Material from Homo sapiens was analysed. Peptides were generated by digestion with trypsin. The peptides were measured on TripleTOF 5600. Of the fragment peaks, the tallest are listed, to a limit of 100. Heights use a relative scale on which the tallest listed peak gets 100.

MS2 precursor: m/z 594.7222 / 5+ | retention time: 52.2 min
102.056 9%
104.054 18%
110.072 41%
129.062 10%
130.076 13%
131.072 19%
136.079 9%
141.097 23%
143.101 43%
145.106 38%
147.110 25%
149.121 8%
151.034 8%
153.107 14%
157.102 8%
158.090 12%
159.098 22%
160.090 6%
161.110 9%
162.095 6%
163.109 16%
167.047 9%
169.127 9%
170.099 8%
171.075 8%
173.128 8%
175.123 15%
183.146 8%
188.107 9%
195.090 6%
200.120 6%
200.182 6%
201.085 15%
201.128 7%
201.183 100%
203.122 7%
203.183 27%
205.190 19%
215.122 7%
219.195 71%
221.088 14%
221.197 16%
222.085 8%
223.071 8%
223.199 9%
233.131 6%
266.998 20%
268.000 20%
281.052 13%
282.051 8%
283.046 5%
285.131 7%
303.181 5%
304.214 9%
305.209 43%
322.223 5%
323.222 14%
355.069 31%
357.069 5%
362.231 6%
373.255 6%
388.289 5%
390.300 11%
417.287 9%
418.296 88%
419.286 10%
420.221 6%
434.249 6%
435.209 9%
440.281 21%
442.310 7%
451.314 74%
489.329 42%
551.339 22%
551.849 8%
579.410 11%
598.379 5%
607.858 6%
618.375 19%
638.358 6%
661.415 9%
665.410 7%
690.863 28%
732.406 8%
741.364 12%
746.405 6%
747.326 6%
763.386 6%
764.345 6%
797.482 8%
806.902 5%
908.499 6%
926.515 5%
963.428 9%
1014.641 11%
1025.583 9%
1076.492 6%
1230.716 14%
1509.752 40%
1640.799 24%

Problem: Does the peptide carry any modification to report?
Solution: Yes, the peptide is modified: an iTRAQ 8-plex tag on the N-terminus, an iTRAQ 8-plex tag on K16 and an iTRAQ 8-plex tag on K17.

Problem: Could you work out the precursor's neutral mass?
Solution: The calculation (m/z − 1.00728) × 5 returns 2968.575 Da.

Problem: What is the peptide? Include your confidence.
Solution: (+304.21)-LAEQAERYDEMVESMK(+304.21)K(+304.21)
Assignment confidence: 99%

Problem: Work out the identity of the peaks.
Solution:
m/z 451.314: y1
m/z 442.310: y2 2+
m/z 1014.641: y3
m/z 551.339: y4 2+
m/z 1230.716: y5
m/z 665.410: y6 2+
m/z 418.296: b1
m/z 489.329: b2
m/z 618.375: b3
m/z 690.863: b9 2+
m/z 1509.752: b10
m/z 1640.799: b11
m/z 390.300: a1
m/z 104.054: immonium M
m/z 305.209: whole tag

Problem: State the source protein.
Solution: 14-3-3 protein epsilon (YWHAE, P62258), residues 13 to 29.

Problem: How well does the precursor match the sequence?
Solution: The calculated value is m/z 594.7226, and the resulting error is -0.7 ppm.

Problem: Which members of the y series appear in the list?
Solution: y1, y2, y3, y4, y5 and y6.

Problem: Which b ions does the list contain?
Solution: b1, b2, b3, b9, b10 and b11.